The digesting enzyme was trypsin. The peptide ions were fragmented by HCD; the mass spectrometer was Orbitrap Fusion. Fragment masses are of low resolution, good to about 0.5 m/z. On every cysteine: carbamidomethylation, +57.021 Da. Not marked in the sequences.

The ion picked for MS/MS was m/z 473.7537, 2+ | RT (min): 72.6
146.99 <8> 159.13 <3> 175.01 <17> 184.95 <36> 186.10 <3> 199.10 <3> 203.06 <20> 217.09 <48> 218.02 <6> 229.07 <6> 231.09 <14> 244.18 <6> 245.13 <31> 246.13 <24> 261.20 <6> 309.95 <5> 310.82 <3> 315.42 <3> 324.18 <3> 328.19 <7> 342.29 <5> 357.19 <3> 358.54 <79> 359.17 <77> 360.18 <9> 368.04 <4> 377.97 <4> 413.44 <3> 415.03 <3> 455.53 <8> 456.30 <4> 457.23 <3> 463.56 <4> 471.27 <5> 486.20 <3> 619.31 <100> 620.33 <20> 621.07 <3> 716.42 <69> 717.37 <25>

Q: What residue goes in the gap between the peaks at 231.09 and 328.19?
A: The residue matching the gap of 97.10 is proline (P), residue mass 97.05.

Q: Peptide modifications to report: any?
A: No reportable modification.

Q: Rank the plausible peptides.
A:
1) DDPFLLAR | high, 99%

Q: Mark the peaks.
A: y1 175.01 | y3 359.17 | y5 619.31 | y6 716.42 | y6^2 358.54 | b2 231.09 | b3 328.19 | y2-NH3 229.07 | y3-NH3 342.29 | a2 203.06 | y3+i 360.18 | y5+i 620.33 | y6+i 717.37

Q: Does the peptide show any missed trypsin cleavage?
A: None.

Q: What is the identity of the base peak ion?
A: The ion at m/z 619.31 is y5, corresponding to the last 5 residues (FLLAR), charge 1+.